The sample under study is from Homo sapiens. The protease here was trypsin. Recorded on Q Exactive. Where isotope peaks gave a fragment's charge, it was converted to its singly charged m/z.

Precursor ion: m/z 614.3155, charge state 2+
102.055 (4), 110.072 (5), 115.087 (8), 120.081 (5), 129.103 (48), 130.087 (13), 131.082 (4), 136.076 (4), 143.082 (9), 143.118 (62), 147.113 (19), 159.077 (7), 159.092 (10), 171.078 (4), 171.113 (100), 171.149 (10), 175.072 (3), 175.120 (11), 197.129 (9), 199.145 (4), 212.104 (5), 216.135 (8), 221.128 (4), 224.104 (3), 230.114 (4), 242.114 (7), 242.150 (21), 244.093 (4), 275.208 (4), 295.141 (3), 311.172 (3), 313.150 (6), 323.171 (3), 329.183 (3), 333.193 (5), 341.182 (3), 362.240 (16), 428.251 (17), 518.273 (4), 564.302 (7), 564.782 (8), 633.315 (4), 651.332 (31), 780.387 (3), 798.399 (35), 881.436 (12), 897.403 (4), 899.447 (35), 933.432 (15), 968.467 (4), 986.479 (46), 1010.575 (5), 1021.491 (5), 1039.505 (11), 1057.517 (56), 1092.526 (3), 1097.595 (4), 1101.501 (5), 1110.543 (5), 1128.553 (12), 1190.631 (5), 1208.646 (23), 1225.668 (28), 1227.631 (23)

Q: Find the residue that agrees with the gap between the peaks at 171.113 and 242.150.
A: Observed difference: 71.037. Matching residue: alanine (A). Residue mass: 71.037.

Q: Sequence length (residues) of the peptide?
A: Residues: 12.

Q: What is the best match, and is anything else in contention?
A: VAASTFSSDSKK
How sure: 99%
Next best: nothing close

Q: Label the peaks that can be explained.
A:
ion	m/z
int. AA-CO	115.087
immonium F	120.081
y1-H2O	129.103
y1-NH3	130.087
int. AS-CO	131.082
int. AA	143.082
a2	143.118
y1	147.113
int. AS	159.077
b2	171.113
int. SS	175.072
int. AAS-H2O	212.104
int. SK	216.135
int. AAS	230.114
b3	242.150
y2	275.208
b4-H2O	311.172
b4	329.183
y3	362.240
y5	564.302
y11 2+	564.782
y6-H2O	633.315
y6	651.332
y7-H2O	780.387
y7	798.399
y8-H2O	881.436
y8	899.447
y9-H2O	968.467
y9	986.479
y10-H2O	1039.505
y10	1057.517
y11-H2O	1110.543
y11	1128.553
precursor	1227.631

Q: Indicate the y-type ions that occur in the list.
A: y1, y2, y3, y5, y6, y7, y8, y9, y10 and y11.

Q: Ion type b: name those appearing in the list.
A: b2, b3 and b4.